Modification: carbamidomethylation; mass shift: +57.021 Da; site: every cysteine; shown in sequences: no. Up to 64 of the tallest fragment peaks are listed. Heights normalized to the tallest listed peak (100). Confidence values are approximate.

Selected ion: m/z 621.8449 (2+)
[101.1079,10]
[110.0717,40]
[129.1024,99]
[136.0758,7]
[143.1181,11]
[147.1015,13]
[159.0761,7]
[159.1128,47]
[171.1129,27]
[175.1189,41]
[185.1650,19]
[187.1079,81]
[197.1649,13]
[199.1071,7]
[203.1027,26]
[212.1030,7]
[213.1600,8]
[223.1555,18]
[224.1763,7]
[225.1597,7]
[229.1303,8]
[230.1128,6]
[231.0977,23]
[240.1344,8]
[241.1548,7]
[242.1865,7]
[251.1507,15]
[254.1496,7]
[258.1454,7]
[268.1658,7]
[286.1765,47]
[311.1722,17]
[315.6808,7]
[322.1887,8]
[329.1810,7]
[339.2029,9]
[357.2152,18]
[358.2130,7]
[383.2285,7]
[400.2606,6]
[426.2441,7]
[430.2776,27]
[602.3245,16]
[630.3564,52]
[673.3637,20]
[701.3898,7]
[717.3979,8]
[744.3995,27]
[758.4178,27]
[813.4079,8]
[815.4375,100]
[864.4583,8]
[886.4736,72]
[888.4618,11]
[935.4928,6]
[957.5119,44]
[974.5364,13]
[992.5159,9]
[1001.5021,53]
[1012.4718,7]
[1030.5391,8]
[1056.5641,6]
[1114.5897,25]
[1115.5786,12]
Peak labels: y1 at 175.1189; y4 at 430.2776; y6 at 602.3245; y7 at 673.3637; y8 at 744.3995; y9 at 815.4375; y10 at 886.4736; y11 at 1001.5021; y12 at 1114.5897; b2 at 242.1865; b3 at 357.2152; b9 at 813.4079; y2-17 at 229.1303; b2-18 at 224.1763; b2-17 at 225.1597; b3-18 at 339.2029; a1 at 101.1079
Proposed peptides:
* KLDAAAAGDAIAR: near certain
Molecular formula: C52H91N17O18
Calculated monoisotopic mass: 1241.6728 Da
Mass error: +2.0 ppm
Intensity explained: 35%
Backbone bonds with an ion: 9 of 12
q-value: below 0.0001
Source protein: Uncharacterized protein (CHLRE_13g567363v5, A0A2K3CZD8)
Taxon: Chlamydomonas reinhardtii

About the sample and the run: The sample material stems from Chlamydomonas reinhardtii. Experimental condition: strain: 21gr (CC-1690, mt+); genotype: wild type; material: cilia. Peptides were generated by digestion with trypsin. Acquisition: HCD on Q Exactive HF.